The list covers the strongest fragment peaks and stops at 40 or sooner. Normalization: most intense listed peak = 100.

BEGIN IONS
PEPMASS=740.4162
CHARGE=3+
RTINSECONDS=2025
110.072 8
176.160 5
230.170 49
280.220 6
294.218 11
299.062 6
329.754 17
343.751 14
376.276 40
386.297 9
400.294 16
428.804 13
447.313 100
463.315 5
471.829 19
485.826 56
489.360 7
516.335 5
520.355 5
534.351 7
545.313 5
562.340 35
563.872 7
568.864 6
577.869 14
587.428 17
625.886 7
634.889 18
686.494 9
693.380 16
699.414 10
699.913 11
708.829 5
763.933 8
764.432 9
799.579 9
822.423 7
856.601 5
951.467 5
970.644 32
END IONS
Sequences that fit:
- (tmt)-K(tmt)VLGNPSNEEMN(deam)AK(tmt) (confidence 0.99)
Formula: C87[13C]12H166N21[15N]3O30S; Theoretical neutral mass: 2218.2236 Da; Precursor error: +1.4 ppm; Intensity explained: 84%; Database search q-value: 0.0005; Protein's organism: Mus musculus; Observed mass: 2218.227 Da
Marked peaks: 230.170 [whole tag], 294.218 [b1++], 343.751 [b2++], 376.276 [y1], 400.294 [b3++], 428.804 [b4++], 447.313 [y2], 485.826 [b5++], 534.351 [b6++], 545.313 [y3-NH3], 562.340 [y3], 568.864 [b7-H2O++], 577.869 [b7++], 587.428 [b1], 625.886 [b8-H2O++], 634.889 [b8++], 686.494 [b2], 693.380 [y4], 699.414 [b9++], 699.913 [b9++ 13C], 763.933 [b10++], 764.432 [b10++ 13C], 799.579 [b3], 822.423 [y5], 856.601 [b4], 951.467 [y6], 970.644 [b5]

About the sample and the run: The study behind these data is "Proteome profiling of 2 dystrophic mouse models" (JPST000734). This sample is of Mus musculus origin. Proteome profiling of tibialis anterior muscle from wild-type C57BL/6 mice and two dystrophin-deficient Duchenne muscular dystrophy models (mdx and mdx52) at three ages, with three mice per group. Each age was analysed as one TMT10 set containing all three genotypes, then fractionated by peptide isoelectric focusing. The sample: strain: C57BL/6 background; material: tibialis anterior muscle; health: mixed: healthy and Duchenne muscular dystrophy models; multiplexed genotypes: wild type, mdx, mdx52 (3 mice each); fraction: IEF fraction 68. Proteins were subjected to digestion with trypsin. How were the spectra acquired? On Q Exactive, using HCD.